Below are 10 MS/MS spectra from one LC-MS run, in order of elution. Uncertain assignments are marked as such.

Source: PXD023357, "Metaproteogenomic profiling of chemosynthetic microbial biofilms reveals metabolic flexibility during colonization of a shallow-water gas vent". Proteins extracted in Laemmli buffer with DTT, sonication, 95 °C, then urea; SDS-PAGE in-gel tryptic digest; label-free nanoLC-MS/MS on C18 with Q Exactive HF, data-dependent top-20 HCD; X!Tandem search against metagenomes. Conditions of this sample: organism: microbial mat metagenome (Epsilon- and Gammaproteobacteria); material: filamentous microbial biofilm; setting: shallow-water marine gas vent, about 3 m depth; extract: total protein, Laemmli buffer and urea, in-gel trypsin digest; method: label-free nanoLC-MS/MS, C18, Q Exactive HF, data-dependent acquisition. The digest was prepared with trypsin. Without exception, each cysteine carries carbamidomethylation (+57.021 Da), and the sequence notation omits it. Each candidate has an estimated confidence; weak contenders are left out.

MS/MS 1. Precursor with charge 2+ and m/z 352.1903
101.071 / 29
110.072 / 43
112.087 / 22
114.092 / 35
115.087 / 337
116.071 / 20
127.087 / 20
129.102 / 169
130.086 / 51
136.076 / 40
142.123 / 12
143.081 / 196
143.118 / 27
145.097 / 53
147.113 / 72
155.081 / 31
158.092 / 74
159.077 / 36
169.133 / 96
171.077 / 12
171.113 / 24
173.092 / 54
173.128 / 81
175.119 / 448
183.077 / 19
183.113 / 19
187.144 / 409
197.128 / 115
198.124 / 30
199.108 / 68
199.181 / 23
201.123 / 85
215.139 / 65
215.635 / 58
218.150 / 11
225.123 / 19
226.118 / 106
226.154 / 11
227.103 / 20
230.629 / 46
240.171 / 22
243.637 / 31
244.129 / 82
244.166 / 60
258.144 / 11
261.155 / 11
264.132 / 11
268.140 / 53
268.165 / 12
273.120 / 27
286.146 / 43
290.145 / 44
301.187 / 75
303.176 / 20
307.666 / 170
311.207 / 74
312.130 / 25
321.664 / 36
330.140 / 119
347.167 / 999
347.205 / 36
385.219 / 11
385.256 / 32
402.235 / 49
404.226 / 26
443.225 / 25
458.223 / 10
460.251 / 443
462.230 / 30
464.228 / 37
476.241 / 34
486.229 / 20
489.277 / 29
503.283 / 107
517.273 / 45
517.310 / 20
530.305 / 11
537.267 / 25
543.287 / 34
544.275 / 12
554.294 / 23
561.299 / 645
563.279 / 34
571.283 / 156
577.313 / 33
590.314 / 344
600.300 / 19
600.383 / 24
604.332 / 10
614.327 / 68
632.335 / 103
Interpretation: unknown

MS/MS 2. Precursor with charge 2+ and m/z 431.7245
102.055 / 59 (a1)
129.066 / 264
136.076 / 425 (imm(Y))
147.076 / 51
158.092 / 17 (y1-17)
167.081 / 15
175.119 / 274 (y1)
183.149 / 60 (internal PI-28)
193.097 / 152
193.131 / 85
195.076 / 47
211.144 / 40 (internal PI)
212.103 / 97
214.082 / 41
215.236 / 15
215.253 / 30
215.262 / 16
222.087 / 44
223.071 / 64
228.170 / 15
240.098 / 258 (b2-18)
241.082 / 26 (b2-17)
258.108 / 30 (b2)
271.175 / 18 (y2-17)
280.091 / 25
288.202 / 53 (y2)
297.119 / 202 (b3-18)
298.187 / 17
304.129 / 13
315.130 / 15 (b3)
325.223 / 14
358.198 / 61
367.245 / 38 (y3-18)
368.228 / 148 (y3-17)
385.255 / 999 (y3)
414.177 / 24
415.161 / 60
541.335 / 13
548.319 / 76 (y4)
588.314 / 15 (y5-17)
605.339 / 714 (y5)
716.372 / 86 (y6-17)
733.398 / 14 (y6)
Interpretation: EQGYPIR
Confidence: 0.95

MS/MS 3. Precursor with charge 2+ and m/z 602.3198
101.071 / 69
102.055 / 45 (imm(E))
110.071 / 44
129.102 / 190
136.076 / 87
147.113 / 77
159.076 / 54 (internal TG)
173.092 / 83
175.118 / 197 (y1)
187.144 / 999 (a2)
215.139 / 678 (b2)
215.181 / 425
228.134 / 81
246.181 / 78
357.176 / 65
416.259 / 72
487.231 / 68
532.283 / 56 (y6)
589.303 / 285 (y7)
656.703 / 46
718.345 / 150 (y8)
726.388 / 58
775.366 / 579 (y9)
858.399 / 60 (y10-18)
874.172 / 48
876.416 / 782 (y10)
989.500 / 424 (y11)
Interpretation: TIITGEGGAAASR
Confidence: 0.99

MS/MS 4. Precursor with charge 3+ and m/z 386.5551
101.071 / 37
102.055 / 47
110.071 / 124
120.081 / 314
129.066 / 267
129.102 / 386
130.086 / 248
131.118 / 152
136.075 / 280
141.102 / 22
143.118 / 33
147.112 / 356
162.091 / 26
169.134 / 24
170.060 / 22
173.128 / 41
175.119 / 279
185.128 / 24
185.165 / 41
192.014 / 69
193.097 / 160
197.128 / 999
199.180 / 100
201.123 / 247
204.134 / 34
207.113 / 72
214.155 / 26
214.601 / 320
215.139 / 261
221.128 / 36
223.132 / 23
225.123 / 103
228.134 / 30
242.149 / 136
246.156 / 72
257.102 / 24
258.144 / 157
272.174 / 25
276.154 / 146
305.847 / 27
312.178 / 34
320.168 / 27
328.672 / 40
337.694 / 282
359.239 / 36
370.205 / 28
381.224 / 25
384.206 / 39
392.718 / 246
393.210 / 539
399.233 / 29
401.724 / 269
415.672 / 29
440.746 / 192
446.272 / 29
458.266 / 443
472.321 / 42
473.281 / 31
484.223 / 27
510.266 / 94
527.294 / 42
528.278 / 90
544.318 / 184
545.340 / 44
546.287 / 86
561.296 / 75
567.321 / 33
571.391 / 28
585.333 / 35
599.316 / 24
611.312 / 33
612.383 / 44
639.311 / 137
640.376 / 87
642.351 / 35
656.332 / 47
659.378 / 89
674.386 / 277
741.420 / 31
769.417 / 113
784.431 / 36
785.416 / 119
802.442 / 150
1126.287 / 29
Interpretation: not identified

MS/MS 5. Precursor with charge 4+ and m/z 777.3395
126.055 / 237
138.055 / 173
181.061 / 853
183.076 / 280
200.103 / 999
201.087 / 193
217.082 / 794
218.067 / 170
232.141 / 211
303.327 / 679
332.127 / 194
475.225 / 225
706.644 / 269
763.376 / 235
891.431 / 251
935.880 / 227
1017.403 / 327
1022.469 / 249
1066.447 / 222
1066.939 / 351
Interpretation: no peptide assigned

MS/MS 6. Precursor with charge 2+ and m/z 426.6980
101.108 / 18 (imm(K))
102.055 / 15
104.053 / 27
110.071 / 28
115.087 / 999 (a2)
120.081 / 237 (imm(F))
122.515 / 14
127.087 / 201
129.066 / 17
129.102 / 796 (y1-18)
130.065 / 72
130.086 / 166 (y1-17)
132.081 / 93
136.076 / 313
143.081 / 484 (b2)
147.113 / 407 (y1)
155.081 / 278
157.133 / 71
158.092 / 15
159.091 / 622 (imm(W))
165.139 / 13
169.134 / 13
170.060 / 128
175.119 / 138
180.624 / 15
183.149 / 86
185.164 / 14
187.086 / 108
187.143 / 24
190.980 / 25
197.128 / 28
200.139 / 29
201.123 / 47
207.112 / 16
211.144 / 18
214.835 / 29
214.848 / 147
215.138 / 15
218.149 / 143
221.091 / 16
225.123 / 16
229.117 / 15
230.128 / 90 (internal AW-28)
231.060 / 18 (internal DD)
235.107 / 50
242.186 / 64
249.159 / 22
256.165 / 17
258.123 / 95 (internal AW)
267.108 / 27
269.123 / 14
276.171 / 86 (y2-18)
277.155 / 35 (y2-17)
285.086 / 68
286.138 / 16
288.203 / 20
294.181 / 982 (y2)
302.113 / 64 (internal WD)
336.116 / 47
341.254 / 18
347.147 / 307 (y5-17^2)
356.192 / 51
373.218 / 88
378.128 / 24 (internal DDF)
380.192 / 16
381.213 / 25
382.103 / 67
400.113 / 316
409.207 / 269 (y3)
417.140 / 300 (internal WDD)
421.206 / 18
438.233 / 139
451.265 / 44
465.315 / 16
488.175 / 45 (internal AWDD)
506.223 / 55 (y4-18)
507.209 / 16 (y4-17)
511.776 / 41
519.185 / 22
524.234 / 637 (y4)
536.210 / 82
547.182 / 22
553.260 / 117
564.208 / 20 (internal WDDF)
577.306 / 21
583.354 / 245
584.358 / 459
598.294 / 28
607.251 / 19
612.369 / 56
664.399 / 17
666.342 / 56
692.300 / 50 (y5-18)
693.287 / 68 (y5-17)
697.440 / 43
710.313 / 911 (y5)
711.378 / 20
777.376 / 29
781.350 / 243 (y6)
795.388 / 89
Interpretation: AAWDDFK
Confidence: 0.98

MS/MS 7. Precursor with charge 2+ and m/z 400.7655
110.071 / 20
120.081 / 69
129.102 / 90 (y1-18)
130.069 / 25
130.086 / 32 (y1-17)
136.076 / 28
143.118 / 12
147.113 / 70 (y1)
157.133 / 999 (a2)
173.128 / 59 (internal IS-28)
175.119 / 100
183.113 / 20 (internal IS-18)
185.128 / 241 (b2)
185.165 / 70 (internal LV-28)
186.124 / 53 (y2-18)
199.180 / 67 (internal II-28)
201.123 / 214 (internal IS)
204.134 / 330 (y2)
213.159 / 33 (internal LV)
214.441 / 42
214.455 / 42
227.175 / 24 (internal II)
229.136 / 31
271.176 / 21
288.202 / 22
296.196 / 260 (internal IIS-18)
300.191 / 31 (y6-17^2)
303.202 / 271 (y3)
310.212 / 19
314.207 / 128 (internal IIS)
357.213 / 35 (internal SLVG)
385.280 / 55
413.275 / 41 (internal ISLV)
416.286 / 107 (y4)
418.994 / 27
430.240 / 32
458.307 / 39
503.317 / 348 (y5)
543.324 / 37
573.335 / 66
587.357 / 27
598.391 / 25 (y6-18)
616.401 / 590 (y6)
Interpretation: AIISLVGK
Confidence: 0.95

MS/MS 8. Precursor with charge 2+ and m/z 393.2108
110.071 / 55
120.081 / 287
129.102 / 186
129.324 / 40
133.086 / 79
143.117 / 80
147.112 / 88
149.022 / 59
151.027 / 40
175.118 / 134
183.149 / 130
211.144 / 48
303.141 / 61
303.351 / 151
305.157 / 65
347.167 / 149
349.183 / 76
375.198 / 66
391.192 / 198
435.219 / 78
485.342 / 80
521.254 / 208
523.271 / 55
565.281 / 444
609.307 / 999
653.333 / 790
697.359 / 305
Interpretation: no confident match

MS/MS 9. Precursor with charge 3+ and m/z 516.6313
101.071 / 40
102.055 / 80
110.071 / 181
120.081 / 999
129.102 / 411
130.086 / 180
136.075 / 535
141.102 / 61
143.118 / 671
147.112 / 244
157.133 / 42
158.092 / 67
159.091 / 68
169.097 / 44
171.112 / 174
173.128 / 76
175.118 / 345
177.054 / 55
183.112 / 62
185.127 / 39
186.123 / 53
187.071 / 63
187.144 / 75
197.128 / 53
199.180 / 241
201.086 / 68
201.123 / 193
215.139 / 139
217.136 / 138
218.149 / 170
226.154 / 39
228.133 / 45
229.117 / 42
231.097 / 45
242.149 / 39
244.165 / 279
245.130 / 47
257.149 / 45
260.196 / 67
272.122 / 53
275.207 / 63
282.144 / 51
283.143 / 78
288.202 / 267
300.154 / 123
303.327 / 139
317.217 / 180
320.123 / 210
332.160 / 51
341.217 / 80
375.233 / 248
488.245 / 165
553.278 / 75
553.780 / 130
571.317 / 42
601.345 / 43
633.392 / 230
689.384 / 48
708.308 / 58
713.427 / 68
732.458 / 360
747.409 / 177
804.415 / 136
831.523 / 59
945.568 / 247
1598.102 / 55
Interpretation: unassigned

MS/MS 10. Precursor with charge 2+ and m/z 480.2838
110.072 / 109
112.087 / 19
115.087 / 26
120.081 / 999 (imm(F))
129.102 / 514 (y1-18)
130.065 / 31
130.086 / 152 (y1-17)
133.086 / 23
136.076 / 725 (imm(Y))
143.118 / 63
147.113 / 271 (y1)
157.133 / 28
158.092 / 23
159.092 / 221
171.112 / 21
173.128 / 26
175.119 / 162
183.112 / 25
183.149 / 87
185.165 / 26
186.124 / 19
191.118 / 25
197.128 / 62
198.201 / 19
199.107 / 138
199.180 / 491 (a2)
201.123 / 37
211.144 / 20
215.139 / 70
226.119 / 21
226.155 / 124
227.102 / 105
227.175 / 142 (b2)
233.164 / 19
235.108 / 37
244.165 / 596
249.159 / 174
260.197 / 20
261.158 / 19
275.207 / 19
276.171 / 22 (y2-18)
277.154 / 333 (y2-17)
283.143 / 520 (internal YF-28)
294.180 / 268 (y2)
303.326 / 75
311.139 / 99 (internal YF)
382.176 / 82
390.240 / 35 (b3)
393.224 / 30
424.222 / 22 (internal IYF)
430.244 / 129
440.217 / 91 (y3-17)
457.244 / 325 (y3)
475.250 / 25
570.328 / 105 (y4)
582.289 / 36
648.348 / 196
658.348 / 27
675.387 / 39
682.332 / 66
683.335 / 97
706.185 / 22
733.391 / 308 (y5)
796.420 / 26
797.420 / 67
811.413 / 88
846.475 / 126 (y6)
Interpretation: ILYIYFK
Confidence: 0.95